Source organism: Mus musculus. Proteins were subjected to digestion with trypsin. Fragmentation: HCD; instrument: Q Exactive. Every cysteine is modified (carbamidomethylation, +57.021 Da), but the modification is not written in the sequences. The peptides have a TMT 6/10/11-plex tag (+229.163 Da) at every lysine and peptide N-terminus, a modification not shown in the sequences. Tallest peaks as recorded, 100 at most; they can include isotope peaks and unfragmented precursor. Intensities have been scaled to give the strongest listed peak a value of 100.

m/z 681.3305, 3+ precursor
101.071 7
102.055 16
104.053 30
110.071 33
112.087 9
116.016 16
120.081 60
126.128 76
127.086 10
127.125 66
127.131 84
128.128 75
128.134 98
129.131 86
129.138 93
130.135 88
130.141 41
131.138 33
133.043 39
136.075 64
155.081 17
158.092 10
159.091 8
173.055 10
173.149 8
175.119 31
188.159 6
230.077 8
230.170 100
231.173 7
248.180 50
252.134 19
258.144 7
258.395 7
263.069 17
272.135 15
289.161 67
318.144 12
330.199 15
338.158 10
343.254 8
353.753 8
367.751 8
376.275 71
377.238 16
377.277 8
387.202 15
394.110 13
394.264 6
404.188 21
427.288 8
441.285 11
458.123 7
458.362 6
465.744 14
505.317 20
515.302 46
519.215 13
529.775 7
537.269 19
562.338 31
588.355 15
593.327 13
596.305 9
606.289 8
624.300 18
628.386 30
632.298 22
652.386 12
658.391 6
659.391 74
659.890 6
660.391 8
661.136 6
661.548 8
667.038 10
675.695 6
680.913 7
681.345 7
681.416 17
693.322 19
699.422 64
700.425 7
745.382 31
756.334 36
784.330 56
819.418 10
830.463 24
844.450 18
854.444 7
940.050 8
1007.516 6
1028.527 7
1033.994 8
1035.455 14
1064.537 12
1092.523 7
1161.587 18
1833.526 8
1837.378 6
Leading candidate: GLDIAMMDM[Oxidation]CPGEK (50%); GLDIAMM[Oxidation]DMCPGEK (45%)
From protein: Peptidyl-prolyl cis-trans isomerase FKBP7 (Fkbp7, O54998) | Residues: 91-104 | Organism: Mus musculus
Peak assignments for the first candidate: y1 +K = 376.28, y2 +E = 505.32, y3 +G = 562.34, y4 +P = 659.39, y4++ = 330.20, y5 +C = 819.42, b3 +GLD = 515.30, b4 +I = 628.39, b5 +A = 699.42, b6 +M = 830.46, internal MDM[Oxidation] = 394.11, immonium E = 102.06, immonium M = 104.05, immonium C(cam) = 133.04, tag ion = 230.17, reporter ion = 126.13, reporter ion = 127.13, reporter ion = 127.13, reporter ion = 128.13, reporter ion = 128.13, reporter ion = 129.13, reporter ion = 129.14, reporter ion = 130.14, reporter ion = 130.14, reporter ion = 131.14, tag ion 13C = 231.17, y1 13C = 377.28, y4 13C = 660.39, b5 13C = 700.43